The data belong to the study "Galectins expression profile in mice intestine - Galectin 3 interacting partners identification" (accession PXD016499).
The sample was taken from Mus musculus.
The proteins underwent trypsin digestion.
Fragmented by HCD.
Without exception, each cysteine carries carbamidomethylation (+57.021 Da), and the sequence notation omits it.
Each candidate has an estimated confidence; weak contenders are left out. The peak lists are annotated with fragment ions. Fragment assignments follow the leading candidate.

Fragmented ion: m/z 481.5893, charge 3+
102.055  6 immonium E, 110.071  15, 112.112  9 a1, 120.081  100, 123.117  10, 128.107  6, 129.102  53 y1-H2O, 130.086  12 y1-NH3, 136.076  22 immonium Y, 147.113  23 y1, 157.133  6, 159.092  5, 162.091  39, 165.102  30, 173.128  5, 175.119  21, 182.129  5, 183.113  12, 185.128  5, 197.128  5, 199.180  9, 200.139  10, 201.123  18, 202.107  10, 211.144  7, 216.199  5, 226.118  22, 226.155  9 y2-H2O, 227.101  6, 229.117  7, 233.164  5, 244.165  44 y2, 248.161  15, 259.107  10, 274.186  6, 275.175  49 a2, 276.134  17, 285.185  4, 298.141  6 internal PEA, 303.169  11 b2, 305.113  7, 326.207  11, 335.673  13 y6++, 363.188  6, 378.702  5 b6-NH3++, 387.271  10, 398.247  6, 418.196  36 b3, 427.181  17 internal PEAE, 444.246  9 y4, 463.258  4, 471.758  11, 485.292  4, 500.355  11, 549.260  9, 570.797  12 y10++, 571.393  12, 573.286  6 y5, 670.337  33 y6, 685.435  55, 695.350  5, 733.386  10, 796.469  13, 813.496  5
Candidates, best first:
1) [Delta:H(2)C(2)]-IYDLNKPEAEPK - 0.90
Modified residues: an acetaldehyde adduct on the N-terminus
Precursor error: +0.5 ppm
Matched intensity: 39%
Source protein: Serine-threonine kinase receptor-associated protein (Strap, Q9Z1Z2)
Position in protein: 126-137
Precursor neutral mass: 1441.746 Da
Residues whose order the peaks leave open: I1-Y2, L4-K6, A9-E10